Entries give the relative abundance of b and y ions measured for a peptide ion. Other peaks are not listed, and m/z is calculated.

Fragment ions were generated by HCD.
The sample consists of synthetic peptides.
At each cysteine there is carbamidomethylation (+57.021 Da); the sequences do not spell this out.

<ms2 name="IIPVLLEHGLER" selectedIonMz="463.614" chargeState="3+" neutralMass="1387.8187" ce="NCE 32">
<mzs>175.119 227.175 304.162 306.167 370.688 417.246 423.297 427.230 474.267 483.772 533.306 581.833 611.326 740.369 853.453 966.537 1065.605</mzs>
<intensities>16.0 39.0 5.0 28.0 15.0 6.0 9.0 33.0 54.0 100.0 43.0 58.0 63.0 60.0 55.0 57.0 10.0</intensities>
<label>"y1" "b2" "y2" "y5++" "y6++" "y3" "b4" "y7++" "y4" "y8++" "y9++" "y10++" "y5" "y6" "y7" "y8" "y9"</label>
</ms2>

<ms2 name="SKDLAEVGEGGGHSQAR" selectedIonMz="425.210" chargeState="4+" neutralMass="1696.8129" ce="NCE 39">
<mzs>175.119 216.134 246.156 299.656 328.167 331.161 356.678 372.200 374.215 385.189 444.245 449.710 461.247 478.221 515.282 598.306 644.325 655.327 712.349 769.370 898.413 955.434</mzs>
<intensities>32.0 10.0 12.0 33.0 12.0 18.0 19.0 1.0 20.0 52.0 12.0 6.0 100.0 20.0 9.0 18.0 11.0 11.0 12.0 39.0 1.0 7.0</intensities>
<label>"y1" "b2" "y2" "y5++" "y6++" "b3" "y7++" "b7++" "y3" "y8++" "b4" "y9++" "y4" "y10++" "b5" "y5" "b6" "y6" "y7" "y8" "y9" "y10"</label>
</ms2>

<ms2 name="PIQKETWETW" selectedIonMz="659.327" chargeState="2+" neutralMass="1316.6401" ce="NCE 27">
<mzs>205.097 211.144 306.145 339.203 435.187 442.237 467.298 506.759 557.282 596.340 621.267 697.388 883.467 979.452 1012.510 1107.510 1113.557 1220.595</mzs>
<intensities>71.0 29.0 100.0 18.0 5.0 6.0 7.0 11.0 36.0 13.0 6.0 20.0 19.0 15.0 62.0 43.0 36.0 9.0</intensities>
<label>"y1" "b2" "y2" "b3" "y3" "b7++" "b4" "b8++" "b9++" "b5" "y4" "b6" "b7" "y7" "b8" "y8" "b9" "y9"</label>
</ms2>

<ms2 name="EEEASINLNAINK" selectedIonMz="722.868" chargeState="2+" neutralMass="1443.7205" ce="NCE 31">
<mzs>147.113 259.092 261.156 374.240 388.135 445.277 450.269 459.172 493.785 529.304 546.204 559.320 593.825 672.404 786.447 886.415 899.531 986.563 1057.600 1071.495 1186.643</mzs>
<intensities>15.0 50.0 59.0 24.0 26.0 26.0 2.0 5.0 1.0 1.0 6.0 42.0 1.0 33.0 100.0 1.0 45.0 71.0 35.0 2.0 24.0</intensities>
<label>"y1" "b2" "y2" "y3" "b3" "y4" "y8++" "b4" "y9++" "y10++" "b5" "y5" "y11++" "y6" "y7" "b8" "y8" "y9" "y10" "b10" "y11"</label>
</ms2>

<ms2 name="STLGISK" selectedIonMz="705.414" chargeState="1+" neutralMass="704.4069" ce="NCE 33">
<mzs>147.113 189.087 234.145 302.171 347.229 359.193 404.250 472.277 517.334 559.309 618.382</mzs>
<intensities>9.0 13.0 60.0 6.0 18.0 100.0 49.0 12.0 28.0 5.0 5.0</intensities>
<label>"y1" "b2" "y2" "b3" "y3" "b4" "y4" "b5" "y5" "b6" "y6"</label>
</ms2>

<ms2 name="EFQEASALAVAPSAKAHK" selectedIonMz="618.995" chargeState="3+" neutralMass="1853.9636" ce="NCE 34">
<mzs>147.113 277.118 284.172 321.190 355.209 369.716 405.177 405.235 454.769 483.304 490.288 546.830 554.341 605.257 625.864 641.373 661.383 725.904 738.426 763.326 809.463 876.410 908.531 947.447 979.568 1092.652 1163.690</mzs>
<intensities>21.0 5.0 10.0 2.0 9.0 24.0 7.0 13.0 5.0 7.0 9.0 8.0 6.0 2.0 7.0 10.0 7.0 5.0 100.0 4.0 67.0 3.0 33.0 3.0 30.0 9.0 3.0</intensities>
<label>"y1" "b2" "y2" "y6++" "y3" "y7++" "b3" "y8++" "y9++" "y4" "y10++" "y11++" "y5" "b5" "y13++" "y6" "y14++" "y15++" "y7" "b7" "y8" "b8" "y9" "b9" "y10" "y11" "y12"</label>
</ms2>

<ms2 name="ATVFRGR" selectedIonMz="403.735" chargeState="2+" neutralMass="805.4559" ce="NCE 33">
<mzs>173.092 175.119 232.140 268.159 317.693 368.217 388.242 535.310 575.330 632.352 634.378</mzs>
<intensities>38.6 100.0 25.7 4.3 20.0 31.4 4.3 12.9 11.4 7.1 15.7</intensities>
<label>"b2" "y1" "y2" "y4++" "y5++" "y6++" "y3" "y4" "b5" "b6" "y5"</label>
</ms2>

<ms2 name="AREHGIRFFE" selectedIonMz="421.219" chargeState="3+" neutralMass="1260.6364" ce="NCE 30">
<mzs>148.060 228.146 247.627 276.138 295.129 332.680 357.188 410.730 453.235 484.265 494.247 551.268 557.799 595.807 598.298 664.353 711.382 768.404</mzs>
<intensities>55.0 7.0 69.0 28.0 11.0 2.0 20.0 100.0 8.0 51.0 15.0 20.0 62.0 3.0 36.0 3.0 23.0 85.0</intensities>
<label>"y1" "b2" "b4++" "b5++" "y2" "b6++" "b3" "b7++" "y7++" "b8++" "b4" "b5" "b9++" "y9++" "y4" "b6" "y5" "y6"</label>
</ms2>

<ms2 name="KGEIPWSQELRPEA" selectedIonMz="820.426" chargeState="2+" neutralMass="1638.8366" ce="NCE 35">
<mzs>186.124 315.166 316.150 428.250 472.251 525.303 585.336 606.804 662.854 663.346 714.378 842.437 929.469 1115.548 1212.601 1325.685 1511.749</mzs>
<intensities>8.0 34.0 8.0 33.0 5.0 1.0 16.0 4.0 1.0 2.0 5.0 5.0 21.0 13.0 100.0 5.0 2.0</intensities>
<label>"b2" "b3" "y3" "b4" "y4" "b5" "y5" "y10++" "b11++" "y11++" "y6" "y7" "y8" "y9" "y10" "y11" "y13"</label>
</ms2>

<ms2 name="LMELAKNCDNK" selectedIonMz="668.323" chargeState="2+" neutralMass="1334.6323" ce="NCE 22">
<mzs>147.113 245.132 261.156 374.174 481.740 487.258 546.261 558.296 611.781 650.256 778.351 849.388 962.472 1075.491 1091.515 1189.534</mzs>
<intensities>5.7 29.9 100.0 36.8 6.9 13.8 48.3 16.1 26.4 32.2 29.9 39.1 28.7 91.9 37.9 5.7</intensities>
<label>"y1" "b2" "y2" "b3" "y8++" "b4" "y9++" "b5" "y10++" "y5" "y6" "y7" "y8" "b9" "y9" "b10"</label>
</ms2>

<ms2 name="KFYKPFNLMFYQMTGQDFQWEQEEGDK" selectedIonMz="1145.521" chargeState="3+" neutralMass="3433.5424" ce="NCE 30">
<mzs>147.113 262.140 276.171 319.161 439.234 448.204 567.329 577.246 585.312 658.847 705.305 740.378 804.408 811.450 834.348 848.858 869.928 920.452 925.493 1020.427 1038.577 1070.505 1133.473 1148.485 1169.618 1295.554 1316.686 1410.581 1479.749 1538.639 1595.661 1607.808 1696.708</mzs>
<intensities>16.0 3.0 8.0 49.0 28.0 47.0 55.0 45.0 13.0 13.0 52.0 13.0 20.0 12.0 78.0 3.0 8.0 12.0 11.0 100.0 19.0 13.0 4.0 35.0 33.0 37.0 25.0 37.0 17.0 4.0 25.0 8.0 13.0</intensities>
<label>"y1" "y2" "b2" "y3" "b3" "y4" "b4" "y5" "b9++" "b10++" "y6" "b11++" "b12++" "b6" "y7" "y14++" "b13++" "b14++" "b7" "y8" "b8" "b17++" "y18++" "y9" "b9" "y10" "b10" "y11" "b11" "y12" "y13" "b12" "y14"</label>
</ms2>

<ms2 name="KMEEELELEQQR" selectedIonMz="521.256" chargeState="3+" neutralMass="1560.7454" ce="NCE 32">
<mzs>175.119 260.143 303.178 337.185 389.185 431.236 518.228 560.279 647.271 673.363 760.355 802.405 889.397 915.489 1002.481</mzs>
<intensities>18.0 4.0 12.0 8.0 7.0 56.0 8.0 100.0 62.0 92.0 42.0 37.0 51.0 3.0 8.0</intensities>
<label>"y1" "b2" "y2" "y5++" "b3" "y3" "b4" "y4" "b5" "y5" "b6" "y6" "b7" "y7" "b8"</label>
</ms2>

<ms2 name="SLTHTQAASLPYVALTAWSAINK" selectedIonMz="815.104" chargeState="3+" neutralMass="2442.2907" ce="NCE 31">
<mzs>147.113 261.156 374.240 439.230 445.277 449.225 505.767 532.309 540.278 554.293 635.825 668.336 685.359 717.393 718.388 720.878 739.373 789.425 810.410 890.473 897.442 1003.557 1010.527 1074.594 1173.663 1270.643 1336.726 1369.711 1433.779</mzs>
<intensities>13.0 60.9 26.1 4.3 34.8 8.7 17.4 47.8 13.0 39.1 26.1 17.4 21.7 4.3 73.9 17.4 21.7 65.2 39.1 91.3 47.8 47.8 100.0 56.5 26.1 34.8 8.7 4.3 13.0</intensities>
<label>"y1" "y2" "y3" "b4" "y4" "b9++" "b10++" "y5" "b5" "b11++" "b12++" "b6" "b13++" "y13++" "y6" "b14++" "b7" "y7" "b8" "y8" "b9" "y9" "b10" "y10" "y11" "b12" "y12" "b13" "y13"</label>
</ms2>